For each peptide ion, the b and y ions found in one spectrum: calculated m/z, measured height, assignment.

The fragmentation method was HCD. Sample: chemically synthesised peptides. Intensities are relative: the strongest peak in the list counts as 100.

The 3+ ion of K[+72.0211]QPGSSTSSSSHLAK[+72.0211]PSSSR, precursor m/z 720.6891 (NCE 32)
175.119 <14> (y1)
262.151 <2> (y2)
329.182 <41> (b2)
349.183 <1> (y3)
423.204 <1> (b8++)
426.235 <2> (b3)
436.215 <1> (y4)
527.786 <2> (y9++)
533.268 <36> (y5)
571.302 <1> (y10++)
614.818 <4> (y11++)
701.850 <3> (y13++)
733.384 <12> (y6)
752.374 <6> (y14++)
795.890 <1> (y15++)
804.421 <11> (y7)
867.916 <1> (y17++)
916.443 <100> (y18++)
917.505 <6> (y8)
932.432 <1> (b9)
1054.564 <5> (y9)
1141.596 <2> (y10)
1402.692 <3> (y13)

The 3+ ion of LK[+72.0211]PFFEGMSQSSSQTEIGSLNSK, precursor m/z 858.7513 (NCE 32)
147.113 <42> (y1)
234.145 <11> (y2)
314.207 <100> (b2)
348.188 <48> (y3)
417.723 <1> (b6++)
424.230 <3> (y8++)
461.272 <26> (y4)
511.754 <7> (b8++)
548.304 <16> (y5)
558.329 <9> (b4)
605.325 <84> (y6)
705.397 <9> (b5)
706.332 <6> (b12++)
718.409 <38> (y7)
733.360 <4> (y14++)
749.848 <1> (b13++)
776.876 <2> (y15++)
834.440 <7> (b6)
847.452 <39> (y8)
891.461 <26> (b7)
928.922 <1> (b16++)
948.500 <50> (y9)
1013.975 <4> (b18++)
1022.502 <22> (b8)
1057.491 <5> (b19++)
1109.534 <6> (b9)
1114.033 <4> (b20++)
1131.023 <8> (y21++)
1163.590 <22> (y11)
1231.081 <2> (y22++)
1237.592 <10> (b10)
1250.622 <7> (y12)
1324.624 <2> (b11)
1337.654 <13> (y13)
1465.713 <3> (y14)
1552.745 <1> (y15)

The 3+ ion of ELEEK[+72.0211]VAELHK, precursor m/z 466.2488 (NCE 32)
142.589 <1> (y2++)
147.113 <42> (y1)
243.134 <18> (b2)
263.653 <1> (y4++)
284.172 <47> (y2)
299.171 <16> (y5++)
348.706 <1> (y6++)
397.256 <18> (y3)
448.764 <24> (y7++)
501.219 <4> (b4)
513.285 <14> (y8++)
526.298 <26> (y4)
557.287 <3> (b9++)
577.806 <10> (y9++)
597.336 <100> (y5)
696.404 <29> (y6)
701.335 <1> (b5)
800.404 <4> (b6)
896.520 <5> (y7)
1025.563 <1> (y8)

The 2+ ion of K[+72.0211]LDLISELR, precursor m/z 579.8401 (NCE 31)
175.119 <22> (y1)
288.203 <15> (y2)
309.184 <1> (y5++)
314.207 <17> (b2)
365.727 <1> (y6++)
417.246 <2> (y3)
429.234 <37> (b3)
504.278 <34> (y4)
542.318 <8> (b4)
617.362 <26> (y5)
655.403 <3> (b5)
730.446 <24> (y6)
742.435 <1> (b6)
845.473 <100> (y7)
958.557 <26> (y8)

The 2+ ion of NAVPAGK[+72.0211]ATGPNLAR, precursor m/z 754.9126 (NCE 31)
175.119 <6> (y1)
186.087 <66> (b2)
246.156 <3> (y2)
285.156 <63> (b3)
359.240 <1> (y3)
382.208 <1> (b4)
400.225 <1> (y8++)
453.246 <1> (b5)
473.283 <1> (y4)
500.283 <1> (y9++)
510.267 <1> (b6)
528.793 <1> (y10++)
564.312 <2> (y11++)
570.336 <4> (y5)
612.838 <43> (y12++)
627.357 <13> (y6)
662.373 <3> (y13++)
710.383 <1> (b7)
728.405 <19> (y7)
781.420 <1> (b8)
799.442 <24> (y8)
882.468 <1> (b9)
999.558 <5> (y9)
1056.580 <16> (y10)
1127.617 <8> (y11)
1224.670 <100> (y12)
1263.669 <1> (b13)
1323.738 <1> (y13)
1334.706 <1> (b14)

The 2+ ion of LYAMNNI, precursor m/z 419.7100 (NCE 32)
132.102 <42> (y1)
246.145 <13> (y2)
277.155 <75> (b2)
348.192 <100> (b3)
360.188 <8> (y3)
479.232 <8> (b4)
491.228 <2> (y4)
562.265 <2> (y5)
593.275 <11> (b5)
707.318 <11> (b6)
725.329 <5> (y6)

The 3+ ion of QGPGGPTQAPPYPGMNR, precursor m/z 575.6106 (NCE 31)
175.119 <26> (y1)
186.087 <10> (b2)
283.140 <8> (b3)
287.642 <22> (y5++)
340.162 <6> (b4)
369.174 <5> (y6++)
397.183 <7> (b5)
417.700 <2> (y7++)
420.202 <11> (y3)
466.226 <100> (y8++)
477.224 <11> (y4)
501.745 <7> (y9++)
574.277 <55> (y5)
595.283 <7> (b7)
693.335 <9> (y13++)
723.342 <15> (b8)
737.340 <25> (y6)
770.372 <4> (y15++)
794.379 <29> (b9)
834.393 <42> (y7)
931.445 <57> (y8)
1002.483 <7> (y9)
1130.541 <2> (y10)
1151.548 <4> (b12)
1385.663 <1> (y13)

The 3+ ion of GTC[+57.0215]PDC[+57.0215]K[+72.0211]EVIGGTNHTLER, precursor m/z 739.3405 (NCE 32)
159.076 <18> (b2)
175.119 <60> (y1)
304.162 <18> (y2)
328.180 <11> (y5++)
417.246 <7> (y3)
446.170 <2> (b7++)
464.236 <7> (y8++)
492.746 <30> (y9++)
518.293 <18> (y4)
549.289 <13> (y10++)
560.226 <4> (b9++)
598.823 <8> (y11++)
655.352 <4> (y5)
724.313 <3> (b13++)
769.395 <7> (y6)
870.443 <10> (y7)
927.464 <25> (y8)
984.486 <100> (y9)
1021.451 <1> (b18++)
1029.473 <2> (y17++)
1097.570 <28> (y10)
1196.638 <23> (y11)
1325.681 <10> (y12)
1346.572 <1> (b12)
1525.797 <2> (y13)

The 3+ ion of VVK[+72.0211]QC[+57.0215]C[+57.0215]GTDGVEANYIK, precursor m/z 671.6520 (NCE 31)
147.113 <45> (y1)
199.144 <57> (b2)
260.197 <14> (y2)
264.163 <21> (b4++)
304.674 <3> (y5++)
369.195 <18> (y6++)
399.260 <36> (b3)
423.260 <19> (y3)
527.319 <18> (b4)
537.303 <38> (y4)
560.742 <6> (b9++)
608.340 <57> (y5)
663.803 <5> (y12++)
737.383 <100> (y6)
836.451 <8> (y7)
893.473 <38> (y8)
957.440 <4> (y16++)
1005.449 <3> (b8)
1008.500 <45> (y9)
1109.547 <10> (y10)
1166.569 <7> (y11)
1405.609 <1> (b12)

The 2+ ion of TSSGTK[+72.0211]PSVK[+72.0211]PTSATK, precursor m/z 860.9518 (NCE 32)
147.113 <5> (y1)
189.087 <3> (b2)
276.119 <1> (b3)
319.198 <2> (y3)
333.140 <1> (b4)
434.188 <7> (b5)
507.277 <1> (y5)
544.303 <6> (y10++)
604.330 <33> (y6)
634.304 <10> (b6)
658.341 <1> (b12++)
731.357 <2> (b7)
737.375 <1> (b14++)
766.912 <1> (y14++)
804.446 <16> (y7)
818.389 <2> (b8)
903.515 <8> (y8)
917.457 <2> (b9)
990.547 <9> (y9)
1087.599 <100> (y10)
1117.573 <1> (b10)
1287.715 <6> (y11)
1388.763 <1> (y12)
1445.785 <4> (y13)

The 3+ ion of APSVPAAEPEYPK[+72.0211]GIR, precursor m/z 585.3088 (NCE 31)
169.097 <11> (b2)
175.119 <21> (y1)
256.129 <5> (b3)
273.174 <3> (y4++)
288.203 <1> (y2)
321.700 <49> (y5++)
345.224 <13> (y3)
355.198 <16> (b4)
403.232 <21> (y6++)
516.280 <25> (y8++)
523.287 <10> (b6)
545.341 <9> (y4)
594.325 <8> (b7)
642.393 <100> (y5)
700.364 <1> (y12++)
705.351 <11> (b13++)
723.367 <23> (b8)
790.404 <1> (b15++)
805.457 <32> (y6)
820.420 <2> (b9)
934.499 <11> (y7)
949.463 <17> (b10)
1031.552 <27> (y8)
1112.526 <1> (b11)
1160.595 <1> (y9)
1231.632 <1> (y10)
1302.669 <1> (y11)

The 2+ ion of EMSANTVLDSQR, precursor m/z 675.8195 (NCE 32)
175.119 <100> (y1)
261.090 <22> (b2)
303.178 <15> (y2)
359.198 <8> (y6++)
390.210 <35> (y3)
419.159 <4> (b4)
505.237 <29> (y4)
533.202 <3> (b5)
618.321 <57> (y5)
717.389 <38> (y6)
733.319 <10> (b7)
818.437 <26> (y7)
932.480 <54> (y8)
1003.517 <16> (y9)
1090.549 <51> (y10)

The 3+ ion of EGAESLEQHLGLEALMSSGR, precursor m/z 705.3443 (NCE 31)
175.119 <54> (y1)
187.071 <44> (b2)
232.140 <14> (y2)
258.108 <35> (b3)
269.126 <6> (y5++)
319.172 <17> (y3)
387.151 <7> (b4)
406.204 <63> (y4)
474.183 <4> (b5)
537.245 <100> (y5)
576.270 <2> (b11++)
587.267 <11> (b6)
632.812 <15> (b12++)
635.832 <45> (y12++)
650.329 <36> (y6)
716.310 <1> (b7)
721.366 <76> (y7)
732.852 <2> (b14++)
764.383 <25> (y14++)
789.394 <2> (b15++)
820.925 <34> (y15++)
844.368 <2> (b8)
850.409 <59> (y8)
864.441 <64> (y16++)
963.493 <18> (y9)
964.481 <17> (y18++)
981.427 <1> (b9)
992.991 <7> (y19++)
1020.514 <85> (y10)
1094.511 <1> (b10)
1133.598 <46> (y11)
1151.533 <2> (b11)
1270.657 <21> (y12)
1393.659 <2> (b13)
1464.697 <2> (b14)
1527.758 <1> (y14)